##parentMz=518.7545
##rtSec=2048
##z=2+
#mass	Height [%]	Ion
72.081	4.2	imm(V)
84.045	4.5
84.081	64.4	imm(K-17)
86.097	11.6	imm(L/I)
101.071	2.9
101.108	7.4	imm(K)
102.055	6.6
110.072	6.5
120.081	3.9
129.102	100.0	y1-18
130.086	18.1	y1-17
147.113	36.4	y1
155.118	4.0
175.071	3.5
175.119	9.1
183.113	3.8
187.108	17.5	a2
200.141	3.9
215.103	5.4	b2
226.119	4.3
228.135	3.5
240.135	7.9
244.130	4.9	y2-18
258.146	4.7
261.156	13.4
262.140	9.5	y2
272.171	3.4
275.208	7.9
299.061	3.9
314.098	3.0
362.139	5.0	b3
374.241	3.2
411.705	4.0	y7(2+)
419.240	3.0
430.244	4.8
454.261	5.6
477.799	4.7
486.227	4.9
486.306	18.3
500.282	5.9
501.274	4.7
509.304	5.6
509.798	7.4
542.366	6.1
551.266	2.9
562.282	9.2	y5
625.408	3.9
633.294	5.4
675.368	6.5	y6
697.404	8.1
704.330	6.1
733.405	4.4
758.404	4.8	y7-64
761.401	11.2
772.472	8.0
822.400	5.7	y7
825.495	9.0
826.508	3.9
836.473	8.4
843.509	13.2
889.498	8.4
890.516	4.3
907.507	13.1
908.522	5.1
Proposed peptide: DVM(+15.99)LGKDDK (0.99)
Mods: oxidation on M3 | Monoisotopic mass: 1035.4907 Da | Error: +3.6 ppm | Observed mass: 1035.494 Da

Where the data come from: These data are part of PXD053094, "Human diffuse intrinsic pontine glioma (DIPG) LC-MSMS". organism=Homo sapiens. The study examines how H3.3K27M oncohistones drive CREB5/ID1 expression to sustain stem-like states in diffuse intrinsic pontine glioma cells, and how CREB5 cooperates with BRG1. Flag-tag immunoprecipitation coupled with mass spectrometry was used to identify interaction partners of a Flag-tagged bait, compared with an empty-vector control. Digestion enzyme: trypsin. Instrument used: Q Exactive HF. Fragmentation used: HCD.